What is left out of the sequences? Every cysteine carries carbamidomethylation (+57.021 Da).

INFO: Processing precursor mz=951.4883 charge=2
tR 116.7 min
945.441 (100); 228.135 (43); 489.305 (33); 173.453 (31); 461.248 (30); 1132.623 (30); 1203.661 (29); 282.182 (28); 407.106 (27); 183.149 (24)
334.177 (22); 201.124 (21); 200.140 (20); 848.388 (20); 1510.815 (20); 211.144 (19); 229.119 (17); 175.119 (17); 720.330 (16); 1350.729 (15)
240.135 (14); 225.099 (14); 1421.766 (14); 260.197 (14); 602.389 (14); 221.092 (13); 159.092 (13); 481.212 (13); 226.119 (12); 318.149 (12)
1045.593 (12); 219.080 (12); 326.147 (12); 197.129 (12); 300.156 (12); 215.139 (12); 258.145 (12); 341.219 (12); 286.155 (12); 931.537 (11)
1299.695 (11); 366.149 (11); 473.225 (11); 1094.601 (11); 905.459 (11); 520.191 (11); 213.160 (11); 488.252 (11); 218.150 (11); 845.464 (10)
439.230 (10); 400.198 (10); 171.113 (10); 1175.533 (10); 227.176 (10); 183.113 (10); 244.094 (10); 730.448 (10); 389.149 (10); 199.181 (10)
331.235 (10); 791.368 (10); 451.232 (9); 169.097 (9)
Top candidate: YGLM[+15.9949]AFASSLDQIGTLAK (secure, 99%)
Precursor mass error: +0.8 ppm; Bond coverage: 12 of 17; Source protein: Glutamyl-tRNA(Gln) amidotransferase subunit A (gatA, Q8R679); Neutral mass: 1900.962 Da
Fragment ions:
m/z 218.150: y2 +AK
m/z 331.235: y3 +L
m/z 489.305: y5 +GT
m/z 602.389: y6 +I
m/z 730.448: y7 +Q
m/z 1045.593: y10 +SLD
m/z 1132.623: y11 +S
m/z 1203.661: y12 +A
m/z 1350.729: y13 +F
m/z 1421.766: y14 +A
m/z 221.092: b2 +YG
m/z 334.177: b3 +L
m/z 481.212: b4 +M[+15.9949]
m/z 200.140: y2-H2O
m/z 201.124: y2-NH3
m/z 488.252: b5-CH4SO
m/z 318.149: int GLM[+15.9949]
m/z 366.149: int M[+15.9949]AF

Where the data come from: Organism: Fusobacterium nucleatum subsp. nucleatum ATCC 23726. Experimental condition: strain: ATCC 23726; material: cells; genome: NZ_CP028109.1. Enzymatic digestion was performed using trypsin. Note that the data were acquired on Orbitrap Fusion with HCD fragmentation.